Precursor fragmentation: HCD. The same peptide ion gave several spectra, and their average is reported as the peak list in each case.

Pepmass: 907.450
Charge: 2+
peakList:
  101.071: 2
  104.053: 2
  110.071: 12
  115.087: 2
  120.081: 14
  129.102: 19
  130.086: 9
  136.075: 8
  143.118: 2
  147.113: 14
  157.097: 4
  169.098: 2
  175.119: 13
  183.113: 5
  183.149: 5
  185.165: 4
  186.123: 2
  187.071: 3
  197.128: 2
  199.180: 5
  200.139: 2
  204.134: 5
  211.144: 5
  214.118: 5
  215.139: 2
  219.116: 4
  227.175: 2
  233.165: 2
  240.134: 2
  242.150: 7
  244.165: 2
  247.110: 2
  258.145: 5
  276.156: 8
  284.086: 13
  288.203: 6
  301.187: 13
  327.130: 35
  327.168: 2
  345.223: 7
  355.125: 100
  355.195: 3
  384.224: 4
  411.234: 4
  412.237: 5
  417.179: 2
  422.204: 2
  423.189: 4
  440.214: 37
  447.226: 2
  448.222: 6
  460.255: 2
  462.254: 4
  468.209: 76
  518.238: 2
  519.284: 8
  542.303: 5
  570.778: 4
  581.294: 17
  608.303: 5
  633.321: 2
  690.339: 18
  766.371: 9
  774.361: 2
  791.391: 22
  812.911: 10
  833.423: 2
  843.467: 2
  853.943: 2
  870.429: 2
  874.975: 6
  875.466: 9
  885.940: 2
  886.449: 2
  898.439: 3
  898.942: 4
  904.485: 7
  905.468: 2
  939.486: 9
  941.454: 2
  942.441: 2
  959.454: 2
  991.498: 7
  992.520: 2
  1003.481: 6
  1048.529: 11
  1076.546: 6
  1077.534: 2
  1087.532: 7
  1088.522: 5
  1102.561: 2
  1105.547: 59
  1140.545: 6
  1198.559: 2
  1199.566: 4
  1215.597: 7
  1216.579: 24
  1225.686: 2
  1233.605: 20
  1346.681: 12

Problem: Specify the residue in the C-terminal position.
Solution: K, that is, lysine.

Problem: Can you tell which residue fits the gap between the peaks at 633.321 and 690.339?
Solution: Gap of 57.018 observed, consistent with residue mass 57.021 for glycine (G).

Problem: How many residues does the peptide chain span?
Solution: Residues: 19.

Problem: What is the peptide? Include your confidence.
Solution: E(pyro)GDALLQGGSLTGNGSVEK
Conf.: 0.99

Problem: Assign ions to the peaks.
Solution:
147.113	y1
276.156	y2
462.254	y4
519.284	y5
633.321	y6
690.339	y7
791.391	y8
904.485	y9
991.498	y10
1048.529	y11
1105.547	y12
1233.605	y13
1346.681	y14
284.086	b3
355.125	b4
468.209	b5
581.294	b6
766.371	b8
129.102	y1-H2O
130.086	y1-NH3
258.145	y2-H2O
774.361	y8-NH3
886.449	y9-H2O
1087.532	y12-H2O
1088.522	y12-NH3
1215.597	y13-H2O
1216.579	y13-NH3
608.303	y13-H2O++
327.130	a4
440.214	a5
898.439	p-H2O++
898.942	p-NH3++
187.071	int(DA)
197.128	int(LT-H2O)
199.180	int(LL-CO)
215.139	int(LT)
227.175	int(LL)
242.150	int(LQ)
101.071	immonium Q

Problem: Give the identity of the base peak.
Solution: m/z 355.125 is assigned as b4, that is, the first 4 residues (EGDA), charge 1+.

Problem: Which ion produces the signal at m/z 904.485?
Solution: m/z 904.485 is y9: the last 9 residues (LTGNGSVEK), charge 1+.

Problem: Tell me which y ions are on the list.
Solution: y1, y2, y4, y5, y6, y7, y8, y9, y10, y11, y12, y13 and y14.

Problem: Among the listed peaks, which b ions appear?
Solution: b3, b4, b5, b6 and b8.